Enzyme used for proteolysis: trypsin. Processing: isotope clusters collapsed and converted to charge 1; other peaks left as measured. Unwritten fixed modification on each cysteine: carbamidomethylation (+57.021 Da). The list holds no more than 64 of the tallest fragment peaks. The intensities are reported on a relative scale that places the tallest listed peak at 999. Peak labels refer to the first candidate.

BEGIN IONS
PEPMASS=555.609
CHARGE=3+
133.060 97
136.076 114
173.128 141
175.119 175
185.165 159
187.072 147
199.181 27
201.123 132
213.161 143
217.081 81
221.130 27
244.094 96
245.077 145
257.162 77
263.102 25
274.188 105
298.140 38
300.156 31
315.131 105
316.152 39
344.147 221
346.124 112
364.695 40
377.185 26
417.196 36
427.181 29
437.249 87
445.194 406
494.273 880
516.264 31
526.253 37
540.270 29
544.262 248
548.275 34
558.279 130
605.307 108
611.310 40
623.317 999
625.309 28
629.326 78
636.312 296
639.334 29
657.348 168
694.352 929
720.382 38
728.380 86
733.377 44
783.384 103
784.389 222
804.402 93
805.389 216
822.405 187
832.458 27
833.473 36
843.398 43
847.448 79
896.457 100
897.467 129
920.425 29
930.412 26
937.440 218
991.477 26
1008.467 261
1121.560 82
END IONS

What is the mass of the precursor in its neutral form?
1663.805 Da; that is (m/z − 1.00728) times 3.

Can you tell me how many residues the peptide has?
A total of 15 residues.

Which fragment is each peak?
175.12 -> y1, 274.19 -> y2, 437.25 -> y3, 494.27 -> y4, 623.32 -> y5, 694.35 -> y6, 822.41 -> y7, 937.44 -> y8, 1008.47 -> y9, 1121.56 -> y10, 783.38 -> y14^2, 201.12 -> b2, 316.15 -> b3, 445.19 -> b4, 544.26 -> b5, 657.35 -> b6, 728.38 -> b7, 257.16 -> y2-NH3, 605.31 -> y5-H2O, 804.40 -> y7-H2O, 805.39 -> y7-NH3, 298.14 -> b3-H2O, 427.18 -> b4-H2O, 526.25 -> b5-H2O, 639.33 -> b6-H2O, 173.13 -> a2, 417.20 -> a4, 516.26 -> a5, 185.17 -> int(VL-CO), 187.07 -> int(AD), 213.16 -> int(VL), 217.08 -> int(TD), 244.09 -> int(DQ), 245.08 -> int(DE), 300.16 -> int(LAD), 315.13 -> int(ADQ), 344.15 -> int(DEV), 346.12 -> int(TDE), 136.08 -> imm(Y)

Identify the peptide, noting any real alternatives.
VTDEVLADQAEGYVR
Est. probability: 0.99

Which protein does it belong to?
5'-3' exoribonuclease 1 (LOC118281725, A0A9R0F1X0, Spodoptera frugiperda), residues 455 to 469 (shared; other genes: 1).

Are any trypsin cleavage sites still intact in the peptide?
Zero missed sites.